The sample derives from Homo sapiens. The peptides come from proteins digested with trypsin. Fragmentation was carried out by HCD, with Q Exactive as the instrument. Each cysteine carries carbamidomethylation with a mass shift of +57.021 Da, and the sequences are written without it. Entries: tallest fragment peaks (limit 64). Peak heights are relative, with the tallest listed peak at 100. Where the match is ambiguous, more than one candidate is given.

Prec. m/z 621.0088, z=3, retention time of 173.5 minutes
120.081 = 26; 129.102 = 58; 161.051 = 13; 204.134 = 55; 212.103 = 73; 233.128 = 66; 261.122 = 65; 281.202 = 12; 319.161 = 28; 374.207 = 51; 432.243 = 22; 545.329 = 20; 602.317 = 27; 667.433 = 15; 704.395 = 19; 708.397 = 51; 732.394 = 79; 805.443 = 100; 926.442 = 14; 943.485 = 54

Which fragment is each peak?
y2 = 204.134, y3 = 319.161, y4 = 432.243, y5 = 545.329, y6 = 708.397, y7 = 805.443, b6 = 732.394, b8 = 943.485, y1-H2O = 129.102, a6 = 704.395, int. PN = 212.103, int. PY-CO = 233.128, int. PY = 261.122, int. LPY = 374.207, int. PYLLD = 602.317, F immonium = 120.081

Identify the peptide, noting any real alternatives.
KLDLDFPNLPYLLDGK
Confidence in the match: high

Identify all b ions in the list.
b6 and b8.

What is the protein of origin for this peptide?
Glutathione S-transferase Mu 3 (GSTM3, P21266), residues 56 to 71.